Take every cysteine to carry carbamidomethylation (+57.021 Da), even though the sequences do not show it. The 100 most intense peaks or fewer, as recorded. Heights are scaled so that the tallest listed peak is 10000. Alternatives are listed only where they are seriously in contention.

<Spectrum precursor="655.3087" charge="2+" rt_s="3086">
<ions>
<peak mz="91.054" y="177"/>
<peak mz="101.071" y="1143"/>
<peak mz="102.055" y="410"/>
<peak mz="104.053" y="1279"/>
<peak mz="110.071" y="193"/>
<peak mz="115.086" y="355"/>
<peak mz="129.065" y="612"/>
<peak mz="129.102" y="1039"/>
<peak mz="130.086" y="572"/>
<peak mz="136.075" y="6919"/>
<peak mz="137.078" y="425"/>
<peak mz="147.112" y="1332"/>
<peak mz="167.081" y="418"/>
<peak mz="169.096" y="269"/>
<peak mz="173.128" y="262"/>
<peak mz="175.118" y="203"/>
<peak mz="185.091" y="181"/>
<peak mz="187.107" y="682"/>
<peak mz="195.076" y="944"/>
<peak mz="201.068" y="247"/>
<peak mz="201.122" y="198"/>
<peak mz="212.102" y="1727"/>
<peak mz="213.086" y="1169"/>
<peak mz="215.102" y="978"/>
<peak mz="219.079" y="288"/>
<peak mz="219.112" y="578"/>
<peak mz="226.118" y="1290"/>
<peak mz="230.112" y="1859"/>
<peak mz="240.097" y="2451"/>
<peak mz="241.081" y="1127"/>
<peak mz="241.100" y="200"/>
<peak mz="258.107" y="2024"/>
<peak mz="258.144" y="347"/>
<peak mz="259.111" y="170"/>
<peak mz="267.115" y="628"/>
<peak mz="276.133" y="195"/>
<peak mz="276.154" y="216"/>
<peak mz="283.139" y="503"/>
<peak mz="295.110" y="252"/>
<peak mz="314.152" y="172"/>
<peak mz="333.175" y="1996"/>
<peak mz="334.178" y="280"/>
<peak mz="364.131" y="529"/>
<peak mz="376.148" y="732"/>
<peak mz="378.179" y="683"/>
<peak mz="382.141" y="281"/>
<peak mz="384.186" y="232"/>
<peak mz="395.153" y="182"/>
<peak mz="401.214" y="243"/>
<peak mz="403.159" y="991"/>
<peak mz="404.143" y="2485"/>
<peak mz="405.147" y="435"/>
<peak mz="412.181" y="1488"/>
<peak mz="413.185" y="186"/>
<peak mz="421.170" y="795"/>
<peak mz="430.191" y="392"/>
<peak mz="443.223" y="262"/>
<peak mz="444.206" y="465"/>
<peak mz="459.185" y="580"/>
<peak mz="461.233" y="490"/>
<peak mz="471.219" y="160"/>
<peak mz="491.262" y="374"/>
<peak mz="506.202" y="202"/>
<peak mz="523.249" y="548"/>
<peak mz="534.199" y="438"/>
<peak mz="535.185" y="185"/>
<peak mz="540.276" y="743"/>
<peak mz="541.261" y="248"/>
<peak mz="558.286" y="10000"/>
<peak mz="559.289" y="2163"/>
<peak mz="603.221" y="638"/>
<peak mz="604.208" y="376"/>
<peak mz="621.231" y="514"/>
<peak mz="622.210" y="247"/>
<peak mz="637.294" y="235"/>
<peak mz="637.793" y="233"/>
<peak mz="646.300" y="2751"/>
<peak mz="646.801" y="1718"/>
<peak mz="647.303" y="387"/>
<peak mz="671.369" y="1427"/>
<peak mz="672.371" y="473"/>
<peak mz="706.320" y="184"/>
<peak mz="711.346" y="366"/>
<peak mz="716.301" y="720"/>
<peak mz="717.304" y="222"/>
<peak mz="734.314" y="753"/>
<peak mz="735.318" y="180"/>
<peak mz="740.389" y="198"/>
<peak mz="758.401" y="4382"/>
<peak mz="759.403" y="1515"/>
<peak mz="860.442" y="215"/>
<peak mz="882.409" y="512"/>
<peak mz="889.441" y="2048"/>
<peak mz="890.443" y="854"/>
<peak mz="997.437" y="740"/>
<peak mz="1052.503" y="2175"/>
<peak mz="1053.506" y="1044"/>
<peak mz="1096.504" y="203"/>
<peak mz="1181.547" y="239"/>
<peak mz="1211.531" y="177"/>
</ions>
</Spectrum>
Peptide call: QEYMSLPQGEK
Confidence: 99%
Not ruled out: none found
Mods: none
Formula: C56H88N14O20S
Matched intensity: 80%
Backbone bonds with an ion: 10 of 10
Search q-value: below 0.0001
From protein: Glutamine synthetase (LOC115592361, A0A671YVC0)
Protein's organism: Sparus aurata
Observed mass: 1308.603 Da
Residues the ladder does not order: none
Annotated peaks: [(101.071, "a1"), (102.055, "imm. E"), (104.053, "imm. M"), (129.102, "y1-H2O"), (130.086, "y1-NH3"), (136.075, "imm. Y"), (137.078, "imm. Y isotope"), (147.112, "y1"), (173.128, "int(SL-CO)"), (201.068, "int(MS-H2O)"), (201.122, "int(SL)"), (219.079, "int(MS)"), (226.118, "int(PQ)"), (230.112, "a2"), (240.097, "b2-H2O"), (241.081, "b2-NH3"), (241.100, "b2-H2O isotope"), (258.107, "b2"), (258.144, "y2-H2O"), (259.111, "b2 isotope"), (267.115, "int(YM-CO)"), (276.154, "y2"), (283.139, "int(PQG)"), (295.110, "int(YM)"), (333.175, "y3"), (334.178, "y3 isotope"), (364.131, "int(YMS-H2O)"), (382.141, "int(YMS)"), (403.159, "b3-H2O"), (404.143, "b3-NH3"), (405.147, "b3-NH3 isotope"), (412.181, "int(PQGE)"), (413.185, "int(PQGE) isotope"), (421.170, "b3"), (443.223, "y4-H2O"), (444.206, "y4-NH3"), (461.233, "y4"), (534.199, "b4-H2O"), (535.185, "b4-NH3"), (540.276, "y5-H2O"), (541.261, "y5-NH3"), (558.286, "y5"), (559.289, "y5 isotope"), (621.231, "b5-H2O"), (622.210, "b5-NH3"), (646.300, "p-H2O^2+"), (646.801, "p-H2O^2+ isotope"), (647.303, "p-H2O^2+ 2nd isotope"), (671.369, "y6"), (672.371, "y6 isotope"), (734.314, "b6-H2O"), (735.318, "b6-H2O isotope"), (740.389, "y7-H2O"), (758.401, "y7"), (759.403, "y7 isotope"), (889.441, "y8"), (890.443, "y8 isotope"), (1052.503, "y9"), (1053.506, "y9 isotope"), (1181.547, "y10")]

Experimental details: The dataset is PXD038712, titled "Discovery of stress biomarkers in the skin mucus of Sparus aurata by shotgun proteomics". Organism: Sparus aurata. Sample details: material: skin mucus; treatment: hypoxia. The protease here was trypsin. Note that the instrument was Q Exactive.